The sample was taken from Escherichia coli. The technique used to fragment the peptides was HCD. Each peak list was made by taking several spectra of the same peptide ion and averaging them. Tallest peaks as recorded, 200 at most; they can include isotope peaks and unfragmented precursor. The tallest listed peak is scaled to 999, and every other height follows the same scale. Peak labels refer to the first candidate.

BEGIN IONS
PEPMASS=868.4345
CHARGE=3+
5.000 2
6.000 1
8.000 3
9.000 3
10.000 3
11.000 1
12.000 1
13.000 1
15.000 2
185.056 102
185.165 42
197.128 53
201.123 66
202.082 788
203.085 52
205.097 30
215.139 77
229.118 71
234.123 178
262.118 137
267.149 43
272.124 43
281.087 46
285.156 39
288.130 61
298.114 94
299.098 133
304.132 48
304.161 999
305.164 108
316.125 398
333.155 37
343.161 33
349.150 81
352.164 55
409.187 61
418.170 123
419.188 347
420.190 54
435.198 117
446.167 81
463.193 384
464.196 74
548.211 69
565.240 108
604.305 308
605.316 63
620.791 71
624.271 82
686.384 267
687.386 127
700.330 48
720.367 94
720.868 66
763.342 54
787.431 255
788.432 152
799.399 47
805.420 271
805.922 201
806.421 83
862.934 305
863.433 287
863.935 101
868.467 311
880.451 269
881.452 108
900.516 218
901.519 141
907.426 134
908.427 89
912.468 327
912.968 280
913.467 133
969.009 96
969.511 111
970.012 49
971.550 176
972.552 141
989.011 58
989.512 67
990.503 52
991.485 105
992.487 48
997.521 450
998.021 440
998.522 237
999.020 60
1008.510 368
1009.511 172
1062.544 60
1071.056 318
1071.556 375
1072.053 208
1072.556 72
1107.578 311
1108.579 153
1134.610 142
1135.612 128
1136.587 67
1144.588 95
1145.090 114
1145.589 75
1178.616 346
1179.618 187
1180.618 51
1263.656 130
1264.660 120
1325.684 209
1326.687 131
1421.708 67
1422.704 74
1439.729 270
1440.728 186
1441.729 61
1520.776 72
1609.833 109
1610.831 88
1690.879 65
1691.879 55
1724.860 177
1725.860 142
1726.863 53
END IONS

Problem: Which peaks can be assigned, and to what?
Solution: y2 +ER 304.161, y3 +N(deam) 419.188, y5 +GK 604.305, y7 +YL 880.451, y8 +Q 1008.510, y9 +V 1107.578, y10 +A 1178.616, y11 +F 1325.684, y12 +N 1439.729, y12²⁺ 720.367, y14 +GL 1609.833, y14²⁺ 805.420, y15 +D 1724.860, y15²⁺ 862.934, y16²⁺ +V 912.468, y17²⁺ +L 969.009, y18²⁺ +G 997.521, y19²⁺ +F 1071.056, y20²⁺ +F 1144.588, b2 +NS 202.082, b3 +N 316.125, b4 +F 463.193, y8-H2O 990.503, y8-NH3 991.485, y12-H2O 1421.708, y12-NH3 1422.704, y18-NH3²⁺ 989.011, y19-NH3²⁺ 1062.544, b2-NH3 185.056, b3-H2O 298.114, b3-NH3 299.098, b4-NH3 446.167, b7-NH3 763.342, a3 288.130, a4 435.198, FG internal 205.097, NF-CO internal 234.123, NF internal 262.118, VDG internal 272.124, GLN internal 285.156, NFA internal 333.155, SNF internal 349.150, FFG internal 352.164, NFF internal 409.187, b2 M+1 203.085, y2 M+1 305.164, y3 M+1 420.190, b4 M+1 464.196, y5 M+1 605.316, y12²⁺ M+1 720.868, y14²⁺ M+1 805.922, y14²⁺ M+2 806.421, y15²⁺ M+1 863.433, y15²⁺ M+2 863.935, y7 M+1 881.452, y16²⁺ M+1 912.968, y16²⁺ M+2 913.467, y17²⁺ M+1 969.511, y17²⁺ M+2 970.012, y18-NH3²⁺ M+1 989.512, y8-NH3 M+1 992.487, y18²⁺ M+1 998.021, y18²⁺ M+2 998.522, y18²⁺ M+3 999.020, y8 M+1 1009.511, y19²⁺ M+1 1071.556, y19²⁺ M+2 1072.053, y19²⁺ M+3 1072.556, y9 M+1 1108.579, y20²⁺ M+1 1145.090, y20²⁺ M+2 1145.589, y10 M+1 1179.618, y10 M+2 1180.618, y11 M+1 1326.687, y12 M+1 1440.728, y12 M+2 1441.729, y14 M+1 1610.831, y15 M+1 1725.860, y15 M+2 1726.863

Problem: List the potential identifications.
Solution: NSNFFGLVDGLNFAVQYLGKN(deam)ER
Est. probability: 0.99

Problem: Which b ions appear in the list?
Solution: b2, b3 and b4.

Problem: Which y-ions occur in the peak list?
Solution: y2, y3, y5, y7, y8, y9, y10, y11, y12, y14, y15, y16, y17, y18, y19 and y20.